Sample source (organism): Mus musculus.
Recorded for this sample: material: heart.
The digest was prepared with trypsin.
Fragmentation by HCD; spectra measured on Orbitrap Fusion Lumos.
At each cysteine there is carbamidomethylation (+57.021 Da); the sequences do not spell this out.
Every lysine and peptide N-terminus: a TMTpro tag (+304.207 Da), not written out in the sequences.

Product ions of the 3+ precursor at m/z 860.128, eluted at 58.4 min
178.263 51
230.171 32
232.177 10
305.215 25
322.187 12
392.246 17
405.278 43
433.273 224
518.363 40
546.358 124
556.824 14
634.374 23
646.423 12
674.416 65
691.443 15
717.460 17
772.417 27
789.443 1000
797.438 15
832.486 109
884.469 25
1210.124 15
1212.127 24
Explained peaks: [(305.22, "whole tag"), (322.19, "y2"), (392.25, "b1"), (556.82, "y7++"), (634.37, "b3"), (797.44, "b4"), (884.47, "b5")]
Interpretation: SIEYSPQLEDASAKEFR
Conf.: 90%
Next best: n/a
Share of listed intensity explained: 7%
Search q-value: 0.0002
Source protein: Basement membrane-specific heparan sulfate proteoglycan core protein (Hspg2, Q05793)
Species: Mus musculus
Order taken from the database: I2-E3, P6-D10, A11-E15, F16-R17